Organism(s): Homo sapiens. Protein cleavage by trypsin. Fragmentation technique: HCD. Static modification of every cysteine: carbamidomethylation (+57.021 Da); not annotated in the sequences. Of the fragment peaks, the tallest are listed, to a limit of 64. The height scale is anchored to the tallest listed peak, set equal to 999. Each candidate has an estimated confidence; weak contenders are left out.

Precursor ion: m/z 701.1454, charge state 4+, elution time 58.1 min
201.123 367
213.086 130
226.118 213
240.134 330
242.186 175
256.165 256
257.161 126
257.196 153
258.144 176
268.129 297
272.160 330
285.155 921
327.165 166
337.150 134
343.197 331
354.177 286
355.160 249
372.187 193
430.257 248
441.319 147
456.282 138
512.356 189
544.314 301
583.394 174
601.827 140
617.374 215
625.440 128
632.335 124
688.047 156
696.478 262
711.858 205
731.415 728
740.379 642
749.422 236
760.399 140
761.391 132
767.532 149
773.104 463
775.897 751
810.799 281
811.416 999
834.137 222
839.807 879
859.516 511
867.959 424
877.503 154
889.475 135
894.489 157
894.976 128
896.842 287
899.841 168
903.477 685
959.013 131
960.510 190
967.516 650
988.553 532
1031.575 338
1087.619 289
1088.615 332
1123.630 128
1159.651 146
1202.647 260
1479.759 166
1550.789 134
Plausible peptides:
* NGLSLAALKKALAAGGYDVEKNNSRIK (0.99)
Chemical formula: C122H209N37O38 | Calculated monoisotopic mass: 2800.5559 Da | Mass error: -1.2 ppm | Matched intensity: 80% | Backbone bonds with an ion: 18 of 26 | From protein: Histone H1.5 (H1-5, P16401) | Location: 58-84 | Precursor neutral mass: 2800.552 Da | Order taken from the database: N1-G2, A7-L8, G15-Y17, N23-K27
Explained peaks: 201.123 LS internal, 240.134 EK-H2O internal, 242.186 y_2-H2O, 256.165 LAA internal, 257.161 a_3, 257.196 KK internal, 258.144 EK internal, 268.129 b_3-NH3, 272.160 SLA internal, 285.155 b_3, 343.197 SLAA internal, 354.177 b_4-H2O, 355.160 b_4-NH3, 372.187 b_4, 430.257 y_7²⁺, 441.319 ALKK internal, 544.314 y_9²⁺, 601.827 y_10²⁺, 617.374 y_5, 688.047 y_19³⁺, 731.415 y_6, 740.379 y_13²⁺, 749.422 y_21³⁺, 773.104 y_22³⁺, 775.897 y_14²⁺, 810.799 y_23³⁺, 811.416 y_15²⁺, 839.807 y_24³⁺, 859.516 y_7, 867.959 y_16²⁺, 877.503 y_25³⁺, 903.477 y_17²⁺, 959.013 y_18-NH3²⁺, 967.516 y_18²⁺, 988.553 y_8, 1031.575 y_19²⁺, 1087.619 y_9, 1088.615 y_9 isotope, 1123.630 y_21²⁺, 1202.647 y_10, 1479.759 y_13, 1550.789 y_14